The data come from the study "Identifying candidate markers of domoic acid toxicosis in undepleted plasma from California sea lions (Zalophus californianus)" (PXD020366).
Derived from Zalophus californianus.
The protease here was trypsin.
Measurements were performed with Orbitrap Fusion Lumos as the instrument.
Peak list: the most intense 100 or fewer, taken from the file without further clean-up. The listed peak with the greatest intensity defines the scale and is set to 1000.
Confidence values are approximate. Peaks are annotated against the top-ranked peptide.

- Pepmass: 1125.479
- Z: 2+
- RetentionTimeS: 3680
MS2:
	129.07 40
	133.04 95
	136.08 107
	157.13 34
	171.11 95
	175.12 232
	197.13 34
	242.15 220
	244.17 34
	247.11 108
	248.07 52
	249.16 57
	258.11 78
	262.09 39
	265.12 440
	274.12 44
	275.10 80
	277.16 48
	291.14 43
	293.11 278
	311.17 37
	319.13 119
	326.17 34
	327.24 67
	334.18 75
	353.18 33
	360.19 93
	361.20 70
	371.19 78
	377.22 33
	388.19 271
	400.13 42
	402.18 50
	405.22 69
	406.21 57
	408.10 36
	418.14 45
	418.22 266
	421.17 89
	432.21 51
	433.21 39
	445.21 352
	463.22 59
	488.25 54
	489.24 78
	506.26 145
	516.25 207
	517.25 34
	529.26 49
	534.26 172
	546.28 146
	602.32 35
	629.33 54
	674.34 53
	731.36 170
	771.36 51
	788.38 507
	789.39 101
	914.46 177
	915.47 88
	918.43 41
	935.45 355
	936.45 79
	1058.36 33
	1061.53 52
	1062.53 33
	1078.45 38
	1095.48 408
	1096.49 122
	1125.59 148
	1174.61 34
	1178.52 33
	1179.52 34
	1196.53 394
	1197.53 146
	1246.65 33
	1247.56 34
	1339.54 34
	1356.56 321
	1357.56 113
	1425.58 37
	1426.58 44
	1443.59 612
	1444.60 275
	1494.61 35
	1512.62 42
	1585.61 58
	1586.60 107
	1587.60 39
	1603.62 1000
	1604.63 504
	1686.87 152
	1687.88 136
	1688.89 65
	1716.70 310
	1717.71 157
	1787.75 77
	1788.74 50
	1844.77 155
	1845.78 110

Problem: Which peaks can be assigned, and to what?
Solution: 175.12 y1 +R, 418.22 y3 +GW, 546.28 y4 +Q, 674.34 y5 +Q, 731.36 y6 +G, 788.38 y7 +G, 935.45 y8 +F, 1095.48 y9 +C(cam), 1196.53 y10 +T, 1356.56 y11 +C(cam), 1443.59 y12 +S, 1603.62 y13 +C(cam), 1716.70 y14 +I, 1787.75 y15 +A, 1844.77 y16 +G, 293.11 b2 +EY, 463.22 b4 +LG, 534.26 b5 +A, 529.26 y4-NH3, 771.36 y7-NH3, 918.43 y8-NH3, 1078.45 y9-NH3, 1178.52 y10-H2O, 1339.54 y11-NH3, 1425.58 y12-H2O, 1426.58 y12-NH3, 1585.61 y13-H2O, 1586.60 y13-NH3, 275.10 b2-H2O, 388.19 b3-H2O, 445.21 b4-H2O, 516.25 b5-H2O, 629.33 b6-H2O, 265.12 a2, 506.26 a5, 129.07 internal-GA, 171.11 internal-LG, 242.15 internal-LGA, 248.07 internal-C(cam)S, 249.16 internal-YL-CO, 262.09 internal-C(cam)T, 274.12 internal-IC(cam), 277.16 internal-YL, 334.18 internal-YLG, 402.18 internal-GAIC(cam), 405.22 internal-YLGA, 408.10 internal-C(cam)SC(cam), 133.04 immonium C(cam), 136.08 immonium Y, 517.25 b5-H2O isotope, 789.39 y7 isotope, 936.45 y8 isotope, 1096.49 y9 isotope, 1179.52 y10-H2O isotope, 1197.53 y10 isotope, 1357.56 y11 isotope, 1444.60 y12 isotope, 1587.60 y13-NH3 isotope, 1604.63 y13 isotope, 1717.71 y14 isotope, 1788.74 y15 isotope, 1845.78 y16 isotope

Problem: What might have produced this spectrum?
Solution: EYLGAIC(cam)SC(cam)TC(cam)FGGQQGWR
Assignment confidence: high

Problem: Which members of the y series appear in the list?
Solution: y1, y3, y4, y5, y6, y7, y8, y9, y10, y11, y12, y13, y14, y15 and y16.

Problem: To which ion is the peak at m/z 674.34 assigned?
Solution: The peak at m/z 674.34 belongs to y5, i.e. the last 5 residues (QQGWR), charge 1+.